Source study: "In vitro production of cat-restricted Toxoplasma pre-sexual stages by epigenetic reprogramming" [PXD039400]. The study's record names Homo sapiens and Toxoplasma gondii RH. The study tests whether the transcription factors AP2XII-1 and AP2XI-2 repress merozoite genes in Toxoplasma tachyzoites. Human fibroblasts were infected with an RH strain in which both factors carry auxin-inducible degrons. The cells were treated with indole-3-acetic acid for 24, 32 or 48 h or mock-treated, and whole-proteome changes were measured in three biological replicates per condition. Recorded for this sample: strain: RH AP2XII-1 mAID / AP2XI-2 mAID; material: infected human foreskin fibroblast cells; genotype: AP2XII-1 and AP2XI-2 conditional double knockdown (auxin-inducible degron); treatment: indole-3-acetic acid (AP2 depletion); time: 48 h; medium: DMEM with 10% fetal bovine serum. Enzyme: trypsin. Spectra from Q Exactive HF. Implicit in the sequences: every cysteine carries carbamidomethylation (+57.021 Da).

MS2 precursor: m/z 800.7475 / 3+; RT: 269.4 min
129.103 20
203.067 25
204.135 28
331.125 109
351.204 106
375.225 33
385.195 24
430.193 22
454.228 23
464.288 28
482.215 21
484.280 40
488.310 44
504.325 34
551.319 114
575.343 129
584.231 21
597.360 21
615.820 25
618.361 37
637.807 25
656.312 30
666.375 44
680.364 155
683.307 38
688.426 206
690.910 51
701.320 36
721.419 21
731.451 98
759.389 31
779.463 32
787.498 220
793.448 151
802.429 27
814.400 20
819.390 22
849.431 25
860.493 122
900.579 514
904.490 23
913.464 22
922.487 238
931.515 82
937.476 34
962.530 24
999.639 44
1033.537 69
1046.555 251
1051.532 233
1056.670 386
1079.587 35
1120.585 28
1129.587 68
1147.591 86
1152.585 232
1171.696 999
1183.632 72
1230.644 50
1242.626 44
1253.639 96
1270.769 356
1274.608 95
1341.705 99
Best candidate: KVYIGGIEADTTTEELESIFGK
Reliability: 99%
Modifications: none | Chemical formula: C107H170N24O38 | Theoretical neutral mass: 2399.2108 Da | Precursor mass error: +4.1 ppm | Explained intensity: 36% | Bond coverage: 16 of 21 | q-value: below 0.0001 | Order taken from the database: K1-I4, G21-K22
Ions assigned: y1-H2O (129.103) | y2 (204.135) | y3 (351.204) | y4 (464.288) | b4 (504.325) | y5 (551.319) | b12-H2O²⁺ (615.820) | b6 (618.361) | y6 (680.364) | b7 (731.451) | y7 (793.448) | b8 (860.493) | y8-H2O (904.490) | y8 (922.487) | b9 (931.515) | y9-H2O (1033.537) | b10 (1046.555) | y9 (1051.532) | b11-H2O (1129.587) | b11 (1147.591) | y10 (1152.585) | b12-H2O (1230.644) | y11 (1253.639)